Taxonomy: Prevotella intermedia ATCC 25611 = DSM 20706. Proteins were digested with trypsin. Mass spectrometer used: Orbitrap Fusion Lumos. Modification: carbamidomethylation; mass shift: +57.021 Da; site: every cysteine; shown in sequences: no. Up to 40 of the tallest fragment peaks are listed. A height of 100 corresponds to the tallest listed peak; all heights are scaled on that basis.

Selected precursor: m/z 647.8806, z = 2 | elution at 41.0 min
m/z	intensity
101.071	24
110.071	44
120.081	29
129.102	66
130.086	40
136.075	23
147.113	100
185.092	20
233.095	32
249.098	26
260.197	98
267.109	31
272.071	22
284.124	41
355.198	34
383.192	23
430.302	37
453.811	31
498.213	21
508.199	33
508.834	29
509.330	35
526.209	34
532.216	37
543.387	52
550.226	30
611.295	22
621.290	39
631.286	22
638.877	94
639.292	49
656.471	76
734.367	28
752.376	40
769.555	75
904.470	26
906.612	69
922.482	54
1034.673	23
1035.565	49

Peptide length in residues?
11 residues in total.

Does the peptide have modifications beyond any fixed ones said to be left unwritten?
No modification to report.

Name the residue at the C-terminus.
K, that is, lysine.

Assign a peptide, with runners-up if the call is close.
1. EMQHIILGILK (prob. 0.99)

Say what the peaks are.
147.113,y1
260.197,y2
638.877,parent-H2O 2+
656.471,y6
769.555,y7
906.612,y8
129.102,y1-H2O
922.482,b8
543.387,y5
1035.565,b9
639.292,b5
110.071,H immonium
130.086,y1-NH3
752.376,b6
430.302,y4
509.330,y9-NH3 2+
526.209,b4
508.199,b4-H2O
233.095,a2
453.811,y8 2+
734.367,b6-H2O
904.470,b8-H2O
101.071,Q immonium
1034.673,y9
611.295,a5
498.213,a4